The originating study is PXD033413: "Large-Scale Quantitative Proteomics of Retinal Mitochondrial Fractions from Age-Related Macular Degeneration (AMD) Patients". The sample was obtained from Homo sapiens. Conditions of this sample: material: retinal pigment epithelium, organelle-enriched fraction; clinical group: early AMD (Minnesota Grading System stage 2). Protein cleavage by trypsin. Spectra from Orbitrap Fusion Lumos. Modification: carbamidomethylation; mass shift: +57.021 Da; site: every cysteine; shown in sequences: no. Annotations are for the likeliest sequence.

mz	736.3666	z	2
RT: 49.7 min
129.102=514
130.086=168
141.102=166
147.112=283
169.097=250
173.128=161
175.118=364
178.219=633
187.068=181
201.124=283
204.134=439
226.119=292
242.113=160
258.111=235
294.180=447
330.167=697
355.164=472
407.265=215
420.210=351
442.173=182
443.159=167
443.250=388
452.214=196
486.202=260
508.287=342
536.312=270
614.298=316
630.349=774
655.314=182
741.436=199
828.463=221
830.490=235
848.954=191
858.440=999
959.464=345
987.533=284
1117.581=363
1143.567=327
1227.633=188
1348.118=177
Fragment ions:
mz,ion
147.112,y1 +K
204.134,y2 +G
420.210,y4 +SE
630.349,y6 +PL
858.440,y8 +PM
1117.581,y10 +MK
169.097,b2 +PA
226.119,b3 +G
355.164,b4 +E
486.202,b5 +M
614.298,b6 +K
129.102,y1-H2O
130.086,y1-NH3
141.102,a2
258.111,AGE internal
330.167,LSE internal
655.314,PMPLSE internal
First choice: PAGEMKPMPLSEGK
Certainty: 99%
PTMs: none; Molecular formula: C63H106N16O20S2; Monoisotopic mass: 1470.7211 Da; Mass error: -1.6 ppm; Cleavages seen: 9 of 13; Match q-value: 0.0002; Protein match: Bcl-2-like protein 13 (BCL2L13, Q9BXK5); Peptide ends: one end was not made by the enzyme; Residues the ladder does not order: P1-A2, P7-M8, P9-L10, S11-E12